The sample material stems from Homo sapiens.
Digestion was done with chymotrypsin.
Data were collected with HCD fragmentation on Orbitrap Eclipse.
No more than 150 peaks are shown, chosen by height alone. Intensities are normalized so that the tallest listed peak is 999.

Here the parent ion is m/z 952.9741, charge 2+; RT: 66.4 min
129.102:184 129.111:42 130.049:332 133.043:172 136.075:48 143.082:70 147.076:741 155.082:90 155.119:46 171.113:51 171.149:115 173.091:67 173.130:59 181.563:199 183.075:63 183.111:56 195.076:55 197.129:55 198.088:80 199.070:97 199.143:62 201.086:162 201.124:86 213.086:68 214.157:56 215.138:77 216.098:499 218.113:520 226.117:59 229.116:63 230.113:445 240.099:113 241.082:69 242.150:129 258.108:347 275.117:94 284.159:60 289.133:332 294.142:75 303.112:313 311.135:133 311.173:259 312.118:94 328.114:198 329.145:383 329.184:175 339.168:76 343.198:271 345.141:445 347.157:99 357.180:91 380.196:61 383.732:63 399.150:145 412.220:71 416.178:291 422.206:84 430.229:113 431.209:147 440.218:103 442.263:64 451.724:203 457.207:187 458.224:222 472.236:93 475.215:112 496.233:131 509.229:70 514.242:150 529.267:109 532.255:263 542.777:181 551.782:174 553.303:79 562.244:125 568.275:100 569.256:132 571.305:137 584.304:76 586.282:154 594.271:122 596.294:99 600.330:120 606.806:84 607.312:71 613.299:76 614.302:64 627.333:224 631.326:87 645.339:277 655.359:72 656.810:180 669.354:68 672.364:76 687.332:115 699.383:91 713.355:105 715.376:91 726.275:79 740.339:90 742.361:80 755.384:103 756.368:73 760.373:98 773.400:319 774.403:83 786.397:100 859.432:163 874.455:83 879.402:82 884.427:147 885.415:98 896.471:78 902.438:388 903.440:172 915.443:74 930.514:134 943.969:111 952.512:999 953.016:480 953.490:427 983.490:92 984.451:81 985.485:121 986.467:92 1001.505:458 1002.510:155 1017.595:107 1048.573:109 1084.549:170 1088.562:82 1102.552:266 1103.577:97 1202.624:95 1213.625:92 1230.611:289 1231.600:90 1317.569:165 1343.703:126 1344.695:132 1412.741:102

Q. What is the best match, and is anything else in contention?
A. AAC(+57.02)KTLQEVTQLSQEAQ (very high)

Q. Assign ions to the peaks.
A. {"147.076": "y1", "218.113": "y2", "347.157": "y3", "475.215": "y4", "562.244": "y5", "143.082": "b2", "303.112": "b3", "431.209": "b4", "532.255": "b5", "645.339": "b6", "773.400": "b7", "902.438": "b8", "451.724": "b8^2+", "1001.505": "b9", "1102.552": "b10", "551.782": "b10^2+", "1230.611": "b11", "1343.703": "b12", "672.364": "b12^2+", "130.049": "y1-17", "201.086": "y2-17", "329.145": "y3-18", "457.207": "y4-18", "985.485": "y9-18", "986.467": "y9-17", "514.242": "b5-18", "627.333": "b6-18", "755.384": "b7-18", "756.368": "b7-17", "884.427": "b8-18", "885.415": "b8-17", "983.490": "b9-18", "1084.549": "b10-18", "542.777": "b10-18^2+", "606.806": "b11-18^2+", "1412.741": "b13-18", "275.117": "a3", "1202.624": "a11", "943.969": "p-18^2+", "173.130": "VT-28 internal", "183.111": "VT-18 internal", "197.129": "TL-18 internal", "198.088": "SQ-18 internal", "201.124": "VT internal", "214.157": "LQ-28 internal", "215.138": "TL internal", "216.098": "SQ internal", "229.116": "EV internal", "230.113": "TQ internal", "240.099": "QE-18 internal", "242.150": "LQ internal", "258.108": "QE internal", "289.133": "C(+57.02)K internal", "311.173": "VTQ-18 internal", "329.184": "VTQ internal", "339.168": "QEV-18 internal", "343.198": "TLQ internal", "345.141": "SQE internal", "357.180": "QEV internal", "416.178": "SQEA internal", "430.229": "TQLS internal", "442.263": "VTQL internal", "458.224": "QEVT internal", "133.043": "immonium C(cam)", "607.312": "b11-18^2+ isotope", "774.403": "b7 isotope", "903.440": "b8 isotope", "1002.510": "b9 isotope"}

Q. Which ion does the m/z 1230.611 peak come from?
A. Ion: b11. m/z: 1230.611. Corresponds to the first 11 residues (AACKTLQEVTQ), charge 1+.

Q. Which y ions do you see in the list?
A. y1, y2, y3, y4 and y5.